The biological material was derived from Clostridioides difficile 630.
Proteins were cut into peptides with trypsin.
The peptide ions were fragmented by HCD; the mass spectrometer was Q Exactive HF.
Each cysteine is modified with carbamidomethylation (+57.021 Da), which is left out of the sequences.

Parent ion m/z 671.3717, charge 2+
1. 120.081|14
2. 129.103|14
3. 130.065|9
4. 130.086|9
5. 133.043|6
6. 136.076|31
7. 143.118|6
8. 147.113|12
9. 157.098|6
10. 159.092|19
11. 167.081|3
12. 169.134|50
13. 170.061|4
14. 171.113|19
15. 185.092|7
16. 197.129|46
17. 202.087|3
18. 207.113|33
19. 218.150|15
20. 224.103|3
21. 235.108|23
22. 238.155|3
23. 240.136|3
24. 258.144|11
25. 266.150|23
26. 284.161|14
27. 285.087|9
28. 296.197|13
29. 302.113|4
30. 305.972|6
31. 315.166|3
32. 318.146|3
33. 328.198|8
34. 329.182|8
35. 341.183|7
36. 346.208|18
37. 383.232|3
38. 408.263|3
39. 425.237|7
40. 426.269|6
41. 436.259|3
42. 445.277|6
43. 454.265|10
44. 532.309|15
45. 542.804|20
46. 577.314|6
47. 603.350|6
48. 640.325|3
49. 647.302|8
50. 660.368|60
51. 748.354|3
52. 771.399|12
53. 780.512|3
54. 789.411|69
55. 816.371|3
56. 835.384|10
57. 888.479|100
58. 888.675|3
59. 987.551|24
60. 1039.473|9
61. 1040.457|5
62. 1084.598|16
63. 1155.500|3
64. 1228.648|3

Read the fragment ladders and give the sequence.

Precursor: m/z 671.3717; charge: 2+; neutral mass: 1340.729 Da.

y series read C-terminus first; origin at water plus a proton (19.018):
y1 147.113: +128.095 = K
y2 218.150: +71.037 = A
y3 346.208: +128.058 = Q
y4 445.277: +99.069 = V
y5 532.309: +87.032 = S
y6 603.350: +71.041 = A
y7 660.368: +57.018 = G
y8 789.411: +129.043 = E
y9 888.479: +99.068 = V
y10 987.551: +99.072 = V
y11 1084.598: +97.047 = P
y13 1228.648: +144.050 = a gap (could be G + S, in either order)
Going from the last y ion to the whole peptide (MH+): 113.09 = L/I

We read the b series from the N-terminus, starting from a proton (1.007):
b2 171.113: +170.106 = a gap (could be A + V, or G + L/I, in either order)
b3 258.144: +87.031 = S
b5 454.265: +196.121 = a gap (could be P + V, in either order)

Joining the ladders at b 171.113 and y 1228.648: 57.02 = G

The matched peptide reads LGSPVVEGASVQAK and has a calculated mass of 1340.730 Da. Note that the steps do not separate L from I.

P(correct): 0.99
Assignments: 888.479 [y(9)], 789.411 [y(8)], 660.368 [y(7)], 169.134 [int(PV-28)], 197.129 [int(PV)], 987.551 [y(10)], 266.150 [int(SPV-18)], 542.804 [y(11)^2], 171.113 [b(2)], 346.208 [y(3)], 1084.598 [y(11)], 532.309 [y(5)], 218.150 [y(2)], 284.161 [int(SPV)], 129.103 [y(1)-18], 296.197 [int(PVV)], 771.399 [y(8)-18], 147.113 [y(1)], 258.144 [b(3)], 454.265 [b(5)], 130.086 [y(1)-17], 329.182 [y(3)-17], 328.198 [y(3)-18], 185.092 [int(SP)], 341.183 [int(GSPV)], 425.237 [int(PVVE)], 577.314 [y(12)-18^2], 603.350 [y(6)], 445.277 [y(4)], 157.098 [int(SP-28)], 426.269 [a(5)], 143.118 [a(2)], 167.081 [int(SP-18)], 240.136 [b(3)-18], 436.259 [b(5)-18], 383.232 [int(SPVV)], 315.166 [int(SVQ)], 1228.648 [y(13)]